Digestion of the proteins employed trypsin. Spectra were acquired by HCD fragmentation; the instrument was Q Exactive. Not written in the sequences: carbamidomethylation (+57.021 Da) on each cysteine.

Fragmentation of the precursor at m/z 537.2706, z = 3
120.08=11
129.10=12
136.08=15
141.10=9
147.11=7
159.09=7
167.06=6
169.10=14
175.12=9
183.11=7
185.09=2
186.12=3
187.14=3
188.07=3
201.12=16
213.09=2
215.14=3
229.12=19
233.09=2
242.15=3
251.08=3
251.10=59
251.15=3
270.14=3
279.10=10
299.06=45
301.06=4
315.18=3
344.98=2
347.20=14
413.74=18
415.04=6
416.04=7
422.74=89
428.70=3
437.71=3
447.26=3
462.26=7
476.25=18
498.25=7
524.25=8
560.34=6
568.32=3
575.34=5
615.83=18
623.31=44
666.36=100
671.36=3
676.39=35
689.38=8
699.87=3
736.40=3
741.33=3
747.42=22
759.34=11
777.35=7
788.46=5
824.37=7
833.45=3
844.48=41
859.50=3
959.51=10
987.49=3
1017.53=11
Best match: DYTGRPSPIFEATR
Estimated confidence: 0.99
Mods: none; Precursor error: +0.2 ppm; Residues whose order the peaks leave open: D1-Y2, G4-R5, P6-S7, E11-T13
Ions assigned: imm(F) at 120.08, imm(Y) at 136.08, y1 at 175.12, int PS at 185.09, a2 at 251.10, b2 at 279.10, int TGR at 315.18, b8-18^2 at 428.70, b8^2 at 437.71, y4 at 476.25, y11^2 at 615.83, y5 at 623.31, y12^2 at 666.36, y6 at 736.40, b7-18 at 759.34, b7 at 777.35, y7 at 833.45, b9 at 987.49, y9 at 1017.53
Another precursor seems to contribute: IDPATIDSLK, charge 2, m/z 536.80; its peaks: y1 at 147.11, b2 at 229.12, y4 at 462.26, b5 at 498.25, y5 at 575.34, y6 at 676.39, y7 at 747.42, y8 at 844.48